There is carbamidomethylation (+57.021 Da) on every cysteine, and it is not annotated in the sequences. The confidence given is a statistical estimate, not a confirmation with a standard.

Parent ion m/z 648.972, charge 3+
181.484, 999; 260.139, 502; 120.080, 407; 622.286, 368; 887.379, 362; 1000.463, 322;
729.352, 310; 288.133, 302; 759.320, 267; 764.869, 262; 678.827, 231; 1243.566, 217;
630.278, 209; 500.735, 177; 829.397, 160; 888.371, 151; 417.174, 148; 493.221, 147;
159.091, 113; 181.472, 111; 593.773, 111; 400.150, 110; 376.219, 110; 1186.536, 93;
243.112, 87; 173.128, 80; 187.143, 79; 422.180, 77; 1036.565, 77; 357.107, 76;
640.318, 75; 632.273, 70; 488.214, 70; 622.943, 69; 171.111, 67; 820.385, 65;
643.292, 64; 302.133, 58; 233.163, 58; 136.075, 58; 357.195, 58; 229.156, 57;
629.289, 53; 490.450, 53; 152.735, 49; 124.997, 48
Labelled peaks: 422.180 [y3 +CSR] | 493.221 [y4 +A] | 630.278 [y5 +H] | 759.320 [y6 +E] | 887.379 [y7 +Q] | 1000.463 [y8 +L] | 500.735 [y8(2+)] | 1186.536 [y9 +W] | 593.773 [y9(2+)] | 1243.566 [y10 +G] | 622.286 [y10(2+)] | 678.827 [y11(2+) +L] | 729.352 [y12(2+) +T] | 764.869 [y13(2+) +A] | 829.397 [y14(2+) +E] | 288.133 [b2 +(+26.02)-NF] | 417.174 [b3 +E] | 488.214 [b4 +A] | 820.385 [y14-18(2+)] | 400.150 [b3-17] | 260.139 [a2] | 643.292 [prec-17(3+)] | 171.111 [internal-LG] | 302.133 [internal-EAT] | 357.195 [internal-LGW] | 120.080 [imm. F] | 159.091 [imm. W]
Peptide: (+26.02)-NFEATLGWLQEHACSR
P(correct): 85%
Other contenders: other, probability 15%
Theoretical neutral mass: 1943.8948 Da
Intensity explained: 69%
From protein: Leucine--tRNA ligase, cytoplasmic (LARS1, Q9P2J5)
Residues: 560-575
Taxon: Homo sapiens
Precursor neutral mass: 1943.894 Da
Residues whose order the peaks leave open: N1-F2, C14-R16

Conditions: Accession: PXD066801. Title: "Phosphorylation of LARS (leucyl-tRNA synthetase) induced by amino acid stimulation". The biological source of the sample is Homo sapiens. Sample conditions: strain: HEK293T; material: cells; genotype: overexpression of FLAG-tagged LARS; extract: anti-FLAG affinity purification, in-gel digest of LARS band. Peptides were generated by digestion with trypsin. Data acquired on Orbitrap Eclipse.